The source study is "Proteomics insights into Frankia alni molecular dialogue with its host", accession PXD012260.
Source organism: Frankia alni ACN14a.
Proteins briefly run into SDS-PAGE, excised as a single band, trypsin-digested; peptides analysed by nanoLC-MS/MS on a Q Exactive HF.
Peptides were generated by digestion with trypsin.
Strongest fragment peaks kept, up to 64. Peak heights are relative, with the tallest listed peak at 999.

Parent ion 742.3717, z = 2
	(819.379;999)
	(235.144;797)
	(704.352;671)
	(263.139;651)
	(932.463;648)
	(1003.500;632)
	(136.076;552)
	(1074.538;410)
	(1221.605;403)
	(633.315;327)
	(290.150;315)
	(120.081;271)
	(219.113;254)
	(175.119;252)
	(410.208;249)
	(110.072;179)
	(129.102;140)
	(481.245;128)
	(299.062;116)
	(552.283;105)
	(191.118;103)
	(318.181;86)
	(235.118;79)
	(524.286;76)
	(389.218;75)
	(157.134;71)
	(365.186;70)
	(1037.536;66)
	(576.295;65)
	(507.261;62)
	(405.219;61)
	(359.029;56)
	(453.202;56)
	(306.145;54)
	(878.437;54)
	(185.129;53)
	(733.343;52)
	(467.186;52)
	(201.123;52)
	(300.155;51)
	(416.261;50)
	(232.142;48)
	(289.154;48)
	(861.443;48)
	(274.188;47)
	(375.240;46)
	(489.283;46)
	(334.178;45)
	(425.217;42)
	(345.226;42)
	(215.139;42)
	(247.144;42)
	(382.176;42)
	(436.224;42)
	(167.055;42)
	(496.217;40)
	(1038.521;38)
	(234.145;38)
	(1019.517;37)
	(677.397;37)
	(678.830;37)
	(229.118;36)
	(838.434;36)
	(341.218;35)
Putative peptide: YVFAAIDAGC[+57.0215]AAVR
Probability: 0.99
Mods: carbamidomethylation on C10
Molecular formula: C66H102N18O19S
Error: -0.1 ppm
Intensity explained: 82%
Bond coverage: 12 of 13
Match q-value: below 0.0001
Protein match: 4-hydroxy-3-methylbut-2-en-1-yl diphosphate synthase (flavodoxin) (ispG, Q0RDR2)
Position in protein: 102-115
Organism: Frankia alni
Order not fixed by the main ion series: Y1-V2
Identified fragments: [(819.38, "y8"), (235.14, "a2"), (704.35, "y7"), (263.14, "b2"), (932.46, "y9"), (1003.50, "y10"), (136.08, "immonium Y"), (1074.54, "y11"), (1221.61, "y12"), (633.32, "y6"), (290.15, "int(FAA)"), (120.08, "immonium F"), (219.11, "int(FA)"), (175.12, "y1"), (410.21, "b3"), (481.25, "b4"), (552.28, "b5"), (191.12, "int(FA-CO)"), (318.18, "int(VFA)"), (524.29, "a5"), (389.22, "int(VFAA)"), (157.13, "int(AI-CO)"), (576.30, "y5"), (185.13, "int(AI)"), (201.12, "int(ID-CO)"), (300.16, "int(AID)"), (416.26, "y4"), (274.19, "y2"), (345.23, "y3"), (247.14, "int(VF)"), (229.12, "int(ID)")]